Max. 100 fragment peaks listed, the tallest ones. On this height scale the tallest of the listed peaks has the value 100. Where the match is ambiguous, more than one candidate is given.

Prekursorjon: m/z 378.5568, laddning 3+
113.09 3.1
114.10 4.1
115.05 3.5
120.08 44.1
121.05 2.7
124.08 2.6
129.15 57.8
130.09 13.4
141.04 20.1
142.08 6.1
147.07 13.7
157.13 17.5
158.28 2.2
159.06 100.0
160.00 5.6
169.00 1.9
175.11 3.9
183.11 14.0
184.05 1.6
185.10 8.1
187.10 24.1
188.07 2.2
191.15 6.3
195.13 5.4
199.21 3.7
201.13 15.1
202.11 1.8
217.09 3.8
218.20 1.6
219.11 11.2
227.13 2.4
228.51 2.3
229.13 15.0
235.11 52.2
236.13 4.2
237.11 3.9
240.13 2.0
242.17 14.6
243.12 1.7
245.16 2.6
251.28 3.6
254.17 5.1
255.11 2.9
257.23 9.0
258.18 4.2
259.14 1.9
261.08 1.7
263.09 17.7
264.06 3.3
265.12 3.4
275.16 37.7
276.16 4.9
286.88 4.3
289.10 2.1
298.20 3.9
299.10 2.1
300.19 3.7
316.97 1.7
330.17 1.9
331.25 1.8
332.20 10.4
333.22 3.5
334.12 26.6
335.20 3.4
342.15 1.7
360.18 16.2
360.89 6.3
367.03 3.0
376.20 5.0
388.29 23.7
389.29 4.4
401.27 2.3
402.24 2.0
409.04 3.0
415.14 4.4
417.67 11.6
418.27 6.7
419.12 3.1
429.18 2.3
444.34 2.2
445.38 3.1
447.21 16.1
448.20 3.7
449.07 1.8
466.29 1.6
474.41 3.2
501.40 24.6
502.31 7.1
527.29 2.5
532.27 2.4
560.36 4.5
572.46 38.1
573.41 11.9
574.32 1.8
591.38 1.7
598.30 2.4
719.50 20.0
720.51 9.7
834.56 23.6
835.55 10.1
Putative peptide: DAIDFALLKK [doubtful, 25%]; or DALDFALLKK [doubtful, 25%]; or DAIDFALIKK [doubtful, 25%]; or DALDFALIKK [doubtful, 15%]
These differ only by I and L, which have the same mass.
Measured neutral mass: 1132.649 Da
Peak labels (first sequence): 120.08: imm. F; 129.15: y1-H2O; 147.07: y1; 159.06: a2; 187.10: b2; 257.23: y2-H2O; 275.16: y2; 286.88: y5^2+; 300.19: b3; 360.18: y6^2+; 388.29: y3; 389.29: y3 isotope; 415.14: b4; 417.67: y7^2+; 474.41: y8^2+; 501.40: y4; 502.31: y4 isotope; 572.46: y5; 573.41: y5 isotope; 719.50: y6; 720.51: y6 isotope; 834.56: y7; 835.55: y7 isotope

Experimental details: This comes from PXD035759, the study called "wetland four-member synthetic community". Sample details: organism: Ruminiclostridium cellulolyticum + Desulfovibrio vulgaris + Methanospirillum hungatei + Methanosaeta concilii; strain: H10 + Hildenborough + JF-1 + GP6; material: cells (quad-culture cell pellet); medium: modified VM medium with 10 g/L cellulose. The proteins underwent trypsin digestion. Fragmentation: HCD; instrument: LTQ Orbitrap Elite. MS2 resolution: low (0.5 m/z tolerance).